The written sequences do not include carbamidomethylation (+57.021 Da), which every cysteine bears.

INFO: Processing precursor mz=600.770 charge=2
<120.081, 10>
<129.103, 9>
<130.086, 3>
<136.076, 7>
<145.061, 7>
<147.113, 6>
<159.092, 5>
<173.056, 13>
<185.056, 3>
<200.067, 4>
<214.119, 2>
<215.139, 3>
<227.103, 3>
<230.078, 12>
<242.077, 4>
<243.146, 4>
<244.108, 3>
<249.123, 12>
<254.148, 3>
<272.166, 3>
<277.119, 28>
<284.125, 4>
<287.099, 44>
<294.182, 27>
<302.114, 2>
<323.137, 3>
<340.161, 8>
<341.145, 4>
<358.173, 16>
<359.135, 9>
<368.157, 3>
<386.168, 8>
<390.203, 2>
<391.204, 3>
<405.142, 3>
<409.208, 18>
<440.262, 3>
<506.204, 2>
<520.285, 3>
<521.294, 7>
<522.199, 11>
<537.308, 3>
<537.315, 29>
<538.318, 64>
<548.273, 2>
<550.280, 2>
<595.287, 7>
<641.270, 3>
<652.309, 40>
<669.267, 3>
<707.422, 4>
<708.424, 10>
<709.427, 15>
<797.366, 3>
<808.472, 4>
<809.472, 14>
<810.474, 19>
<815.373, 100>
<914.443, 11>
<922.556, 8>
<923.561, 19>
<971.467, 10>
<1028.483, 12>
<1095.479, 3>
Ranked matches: {"DGGGVYGWDFK": "firm"}
Share of listed intensity explained: 56%
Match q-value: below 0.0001
From protein: Dolichol-phosphate mannosyltransferase subunit 1 (LOC113494321, A0A7E5VJP1)
Position in protein: 139-149
Species: Trichoplusia ni
Residues the ladder does not order: D1-G2
Explained peaks:
815.373  y6
287.099  b4
652.309  y5
294.182  y2
409.208  y3
358.173  a5
173.056  b2
230.078  b3
1028.483  y9
914.443  y7
522.199  internal YGWD
120.081  F immonium
971.467  y8
359.135  internal GWD
129.103  y1-H2O
386.168  b5
595.287  y4
136.076  Y immonium
145.061  a2
147.113  y1
159.092  W immonium
368.157  b5-H2O
244.108  internal GW
797.366  y6-H2O
130.086  y1-NH3
214.119  internal GGV
302.114  internal WD
506.204  internal GWDF

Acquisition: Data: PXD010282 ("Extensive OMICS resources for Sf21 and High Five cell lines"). The study's record names Spodoptera frugiperda and Trichoplusia ni. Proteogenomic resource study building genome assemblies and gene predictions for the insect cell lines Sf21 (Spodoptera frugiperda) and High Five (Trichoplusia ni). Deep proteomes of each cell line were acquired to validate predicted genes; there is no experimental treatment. Recorded for this sample: strain: High Five; material: cells; extract: tryptic peptides, high pH reversed-phase prefractionated; method: MaxQuant Andromeda peak list, HCD FTMS. Proteolysis: trypsin. These are deconvoluted peaks, so an ion of higher charge, the precursor included, can appear at its 1+ m/z.